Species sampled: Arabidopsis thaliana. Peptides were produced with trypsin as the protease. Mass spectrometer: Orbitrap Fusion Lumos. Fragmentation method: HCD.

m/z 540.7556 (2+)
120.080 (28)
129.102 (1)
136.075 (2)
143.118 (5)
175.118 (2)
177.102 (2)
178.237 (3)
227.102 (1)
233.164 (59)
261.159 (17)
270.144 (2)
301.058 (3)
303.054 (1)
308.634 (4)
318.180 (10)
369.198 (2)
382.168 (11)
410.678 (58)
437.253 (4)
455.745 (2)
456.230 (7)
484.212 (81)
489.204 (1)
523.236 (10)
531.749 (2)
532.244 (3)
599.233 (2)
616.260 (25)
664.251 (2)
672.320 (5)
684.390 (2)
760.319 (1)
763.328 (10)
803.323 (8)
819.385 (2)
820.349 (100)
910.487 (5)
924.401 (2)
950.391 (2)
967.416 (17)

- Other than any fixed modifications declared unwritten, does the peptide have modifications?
  Yes, list carbamidomethylation on C5 and carbamidomethylation on H7.

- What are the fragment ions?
  175.118 is y1, 369.198 is y2, 456.230 is y3, 616.260 is y4, 308.634 is y4++, 763.328 is y5, 382.168 is y5++, 820.349 is y6, 410.678 is y6++, 967.416 is y7, 484.212 is y7++, 261.159 is b2, 318.180 is b3, 599.233 is y4-NH3, 803.323 is y6-NH3, 950.391 is y7-NH3, 233.164 is a2, 531.749 is p-H2O++, 532.244 is p-NH3++, 120.080 is Imm-F

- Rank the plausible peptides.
    LFGFC(cam)SH(cam)R [90%]

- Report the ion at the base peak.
  m/z 820.349, ion y6, the last 6 residues (GFCSHR), charge 1+.

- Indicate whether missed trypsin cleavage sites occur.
  No.

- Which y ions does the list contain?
  y1, y2, y3, y4, y5, y6 and y7.

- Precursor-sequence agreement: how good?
  The error is -0.4 ppm, given a calculated m/z of 540.7558.